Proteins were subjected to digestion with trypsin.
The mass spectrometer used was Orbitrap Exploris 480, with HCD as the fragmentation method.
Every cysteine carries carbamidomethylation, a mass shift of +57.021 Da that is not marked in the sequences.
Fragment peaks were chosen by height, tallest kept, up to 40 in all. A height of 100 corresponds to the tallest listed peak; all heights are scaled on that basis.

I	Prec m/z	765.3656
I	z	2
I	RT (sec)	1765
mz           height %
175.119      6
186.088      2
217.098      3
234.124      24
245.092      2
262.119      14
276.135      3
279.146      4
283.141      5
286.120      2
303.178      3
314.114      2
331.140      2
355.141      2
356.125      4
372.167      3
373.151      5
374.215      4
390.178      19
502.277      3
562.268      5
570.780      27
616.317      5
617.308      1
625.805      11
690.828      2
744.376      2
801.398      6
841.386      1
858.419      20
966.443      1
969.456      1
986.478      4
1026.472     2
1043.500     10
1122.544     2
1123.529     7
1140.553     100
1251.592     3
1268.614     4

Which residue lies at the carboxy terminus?
That is arginine (R).

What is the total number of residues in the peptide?
Length: 14 residues.

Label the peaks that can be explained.
175.119 (y1); 186.088 (internal GQ); 234.124 (a2); 245.092 (b2-NH3); 262.119 (b2); 276.135 (internal FQ); 283.141 (internal QPG); 303.178 (y2); 372.167 (b3-H2O); 373.151 (b3-NH3); 374.215 (y3); 390.178 (b3); 502.277 (y4); 562.268 (y11-NH3++); 570.780 (y11++); 616.317 (y5); 744.376 (y6); 801.398 (y7); 841.386 (y8-NH3); 858.419 (y8); 969.456 (y9-NH3); 986.478 (y9); 1026.472 (y10-NH3); 1043.500 (y10); 1123.529 (y11-NH3); 1140.553 (y11); 1251.592 (y12-NH3); 1268.614 (y12)

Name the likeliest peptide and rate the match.
- NFQPGQGGQNQAQR, very high